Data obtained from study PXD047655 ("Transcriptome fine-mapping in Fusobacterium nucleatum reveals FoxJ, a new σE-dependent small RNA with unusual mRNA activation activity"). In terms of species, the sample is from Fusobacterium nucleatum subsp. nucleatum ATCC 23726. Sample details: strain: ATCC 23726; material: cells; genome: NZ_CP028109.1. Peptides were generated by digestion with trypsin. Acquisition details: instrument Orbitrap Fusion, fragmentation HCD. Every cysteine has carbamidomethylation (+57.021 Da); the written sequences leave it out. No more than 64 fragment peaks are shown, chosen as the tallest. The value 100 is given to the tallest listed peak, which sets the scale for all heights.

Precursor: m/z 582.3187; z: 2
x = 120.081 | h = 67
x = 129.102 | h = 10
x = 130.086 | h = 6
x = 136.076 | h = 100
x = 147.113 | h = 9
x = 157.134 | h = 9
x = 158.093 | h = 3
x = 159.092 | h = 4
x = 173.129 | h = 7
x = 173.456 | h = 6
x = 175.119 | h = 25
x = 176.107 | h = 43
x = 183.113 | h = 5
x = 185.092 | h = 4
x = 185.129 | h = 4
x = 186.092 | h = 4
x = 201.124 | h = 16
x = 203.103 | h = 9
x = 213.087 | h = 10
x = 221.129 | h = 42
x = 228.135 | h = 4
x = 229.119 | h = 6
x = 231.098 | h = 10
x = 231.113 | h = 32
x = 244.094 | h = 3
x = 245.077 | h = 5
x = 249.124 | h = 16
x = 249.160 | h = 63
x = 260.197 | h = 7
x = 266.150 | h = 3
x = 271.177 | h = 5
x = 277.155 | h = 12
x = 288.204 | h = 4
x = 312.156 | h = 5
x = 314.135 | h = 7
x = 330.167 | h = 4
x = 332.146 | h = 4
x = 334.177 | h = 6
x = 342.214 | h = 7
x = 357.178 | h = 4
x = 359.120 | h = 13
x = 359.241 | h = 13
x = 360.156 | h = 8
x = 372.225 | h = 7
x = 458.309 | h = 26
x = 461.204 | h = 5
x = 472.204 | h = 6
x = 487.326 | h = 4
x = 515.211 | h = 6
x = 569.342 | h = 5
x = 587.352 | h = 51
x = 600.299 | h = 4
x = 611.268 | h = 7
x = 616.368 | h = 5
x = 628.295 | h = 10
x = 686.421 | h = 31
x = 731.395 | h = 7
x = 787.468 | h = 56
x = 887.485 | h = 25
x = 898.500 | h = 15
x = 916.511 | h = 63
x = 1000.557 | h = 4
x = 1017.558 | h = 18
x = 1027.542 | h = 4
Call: YLGVDENIIK
P(correct): 0.99
Modified residues: none
Precursor error: -0.5 ppm
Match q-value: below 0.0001
Measured neutral mass: 1162.623 Da
Peaks accounted for:
136.08,immonium Y
249.16,a2
887.49,y8
359.12,internal DEN
277.16,b2
129.10,y1-H2O
147.11,y1
731.40,y6
260.20,y2
334.18,b3
472.20,internal DENI
130.09,y1-NH3
616.37,y5
487.33,y4
357.18,internal ENI
Further peaks fit a co-eluting peptide: FTETVEVALR/2 at m/z 582.82, with y1 175.12, b2 249.12, y2 288.20, y3 359.24, y4 458.31, y5 587.35, y6 686.42, y7 787.47, y8 916.51, y9 1017.56